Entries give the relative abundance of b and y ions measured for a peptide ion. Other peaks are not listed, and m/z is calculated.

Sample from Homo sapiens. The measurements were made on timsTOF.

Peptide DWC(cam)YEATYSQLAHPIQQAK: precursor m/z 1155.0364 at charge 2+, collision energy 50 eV
474.27 (100) "y4"
625.21 (37) "b4"
684.40 (40) "y6"
754.25 (42) "b5"
821.46 (63) "y7"
825.29 (30) "b6"
892.50 (45) "y8"
1005.58 (51) "y9"
1383.74 (77) "y12"
1555.82 (25) "y14"

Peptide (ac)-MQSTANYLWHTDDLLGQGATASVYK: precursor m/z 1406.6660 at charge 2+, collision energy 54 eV
561.23 (37) "b5"
668.36 (31) "y6"
838.34 (34) "b7"
924.48 (100) "y9"
951.42 (23) "b8"
981.50 (49) "y10"
1375.61 (60) "b11"
1490.64 (48) "b12"

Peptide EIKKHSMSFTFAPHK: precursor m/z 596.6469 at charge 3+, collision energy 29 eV
371.23 (46) "b3"
424.23 (38) "y7++"
467.74 (74) "y8++"
645.31 (70) "y11++"
668.84 (30) "b11++"
709.36 (57) "y12++"
752.88 (100) "b13++"
829.95 (63) "y14++"
854.46 (49) "b7"

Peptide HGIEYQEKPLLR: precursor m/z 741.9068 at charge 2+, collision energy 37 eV
308.17 (88) "b3"
437.21 (69) "b4"
498.34 (100) "y4"
600.28 (71) "b5"
626.43 (54) "y5"
728.34 (60) "b6"
755.48 (63) "y6"
857.38 (41) "b7"
883.54 (49) "y7"
1046.60 (71) "y8"
1082.53 (41) "b9"
1175.64 (28) "y9"
1288.73 (36) "y10"
1345.75 (73) "y11"

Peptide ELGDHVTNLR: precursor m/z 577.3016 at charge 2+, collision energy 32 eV
243.13 (5) "b2"
288.20 (3) "y2"
300.16 (7) "b3"
402.25 (19) "y3"
415.18 (14) "b4"
503.29 (100) "y4"
552.24 (27) "b5"
602.36 (81) "y5"
651.31 (13) "b6"
739.42 (61) "y6"
752.36 (5) "b7"
854.45 (8) "y7"
866.40 (5) "b8"
911.47 (31) "y8"
979.48 (2) "b9"
1024.55 (4) "y9"

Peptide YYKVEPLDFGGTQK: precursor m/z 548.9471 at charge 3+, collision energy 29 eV
275.17 (26) "y2"
319.17 (46) "y6++"
327.13 (16) "b2"
342.17 (37) "b5++"
376.22 (13) "y3"
390.70 (45) "b6++"
433.24 (52) "y4"
447.24 (44) "b7++"
455.23 (39) "b3"
481.75 (42) "y9++"
490.26 (85) "y5"
504.76 (27) "b8++"
554.30 (31) "b4"
595.81 (40) "y11++"
637.33 (63) "y6"
659.85 (67) "y12++"
683.34 (100) "b5"
741.39 (39) "y13++"
752.36 (64) "y7"
780.39 (27) "b6"
865.44 (49) "y8"
893.48 (14) "b7"
962.49 (16) "y9"
1008.50 (26) "b8"
1091.54 (25) "y10"

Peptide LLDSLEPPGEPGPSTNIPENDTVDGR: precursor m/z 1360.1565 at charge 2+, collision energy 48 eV
446.24 (90) "y4"
547.28 (33) "y5"
768.41 (100) "b7"
1002.45 (41) "y9"
1051.53 (46) "b10"
1205.60 (70) "b12"
1668.78 (30) "y16"

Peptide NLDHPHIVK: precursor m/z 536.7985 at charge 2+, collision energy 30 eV
228.13 (21) "b2"
246.18 (18) "y2"
343.16 (20) "b3"
359.27 (16) "y3"
480.22 (56) "b4"
496.32 (25) "y4"
577.27 (31) "b5"
593.38 (100) "y5"
714.33 (20) "b6"
730.44 (62) "y6"
827.42 (29) "b7"
845.46 (37) "y7"
926.48 (31) "b8"
958.55 (26) "y8"

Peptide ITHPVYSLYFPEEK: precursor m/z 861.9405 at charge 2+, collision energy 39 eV
352.20 (100) "b3"
405.20 (53) "y3"
502.25 (33) "y4"
548.32 (45) "b5"
649.32 (73) "y5"
711.38 (28) "b6"
812.38 (14) "y6"
911.50 (48) "b8"
925.47 (23) "y7"
1012.50 (23) "y8"
1074.56 (25) "b9"
1175.56 (51) "y9"
1221.63 (28) "b10"
1371.68 (42) "y11"